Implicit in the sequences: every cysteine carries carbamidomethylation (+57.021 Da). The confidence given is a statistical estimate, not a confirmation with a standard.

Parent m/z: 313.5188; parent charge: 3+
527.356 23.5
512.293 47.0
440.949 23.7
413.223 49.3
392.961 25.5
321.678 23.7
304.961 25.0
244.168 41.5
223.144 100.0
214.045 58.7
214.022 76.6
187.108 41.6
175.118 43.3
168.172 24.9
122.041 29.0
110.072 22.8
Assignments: 175.118 [y1], 413.223 [y3], 512.293 [y4], 110.072 [imm. H]
Best candidate: VLDVVHTR, fairly confident
Formula: C41H71N13O12
Theoretical neutral mass: 937.5345 Da
Precursor error: +0.1 ppm
Taxon: Mycobacterium tuberculosis
Precursor neutral mass: 937.535 Da
Residues whose order the peaks leave open: V1-V4, H6-T7

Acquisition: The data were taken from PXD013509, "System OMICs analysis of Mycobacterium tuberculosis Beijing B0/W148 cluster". Derived from Mycobacterium tuberculosis. Recorded for this sample: material: cells; medium: Middlebrook 7H9 with OADC; extract: whole-cell lysate, in-gel trypsin digest. Enzyme used for proteolysis: trypsin. Instrument of acquisition: Q Exactive.